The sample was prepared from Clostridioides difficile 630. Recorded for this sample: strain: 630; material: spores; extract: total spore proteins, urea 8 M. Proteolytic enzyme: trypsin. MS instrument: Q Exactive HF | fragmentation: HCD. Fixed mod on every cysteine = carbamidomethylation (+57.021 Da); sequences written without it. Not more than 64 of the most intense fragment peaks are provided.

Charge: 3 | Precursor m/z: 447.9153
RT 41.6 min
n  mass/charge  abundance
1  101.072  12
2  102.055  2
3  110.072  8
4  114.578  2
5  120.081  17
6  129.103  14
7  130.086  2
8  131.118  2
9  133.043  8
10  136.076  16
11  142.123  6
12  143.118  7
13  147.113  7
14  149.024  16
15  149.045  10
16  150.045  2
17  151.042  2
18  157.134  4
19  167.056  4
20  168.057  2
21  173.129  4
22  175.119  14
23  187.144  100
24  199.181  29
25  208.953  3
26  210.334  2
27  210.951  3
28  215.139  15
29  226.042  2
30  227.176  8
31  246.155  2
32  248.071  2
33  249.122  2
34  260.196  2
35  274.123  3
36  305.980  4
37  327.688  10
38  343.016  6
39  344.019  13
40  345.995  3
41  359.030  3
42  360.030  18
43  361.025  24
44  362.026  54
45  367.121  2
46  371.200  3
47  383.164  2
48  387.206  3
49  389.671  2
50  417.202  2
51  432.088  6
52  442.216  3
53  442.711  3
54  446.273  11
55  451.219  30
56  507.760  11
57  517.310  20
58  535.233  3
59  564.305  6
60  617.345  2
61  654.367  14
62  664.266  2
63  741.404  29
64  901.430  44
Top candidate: TILICSHAGTIR
Conf.: firm, 99%
Mods: only the fixed ones | Molecular formula: C57H100N18O17S | Monoisotopic mass: 1340.7235 Da | Precursor error: +0.5 ppm | From protein: Cobalamin biosynthesis phosphoglycerate mutase CobC (cobC, Q180T3) | Position in protein: 148-159 | Organism: Clostridioides difficile | Precursor neutral mass: 1340.724 Da
Fragment matches: 110.07 is immonium H, 133.04 is immonium C(cam), 175.12 is y(1), 187.14 is a(2), 199.18 is int IL-CO, 215.14 is b(2), 227.18 is int IL, 248.07 is int CS, 274.12 is int IC, 327.69 is y(6)++, 371.20 is y(7)++, 387.21 is int LIC, 442.22 is y(8)-H2O++, 442.71 is y(8)-NH3++, 446.27 is y(4), 451.22 is y(8)++, 507.76 is y(9)++, 517.31 is y(5), 564.31 is y(10)++, 654.37 is y(6), 741.40 is y(7), 901.43 is y(8)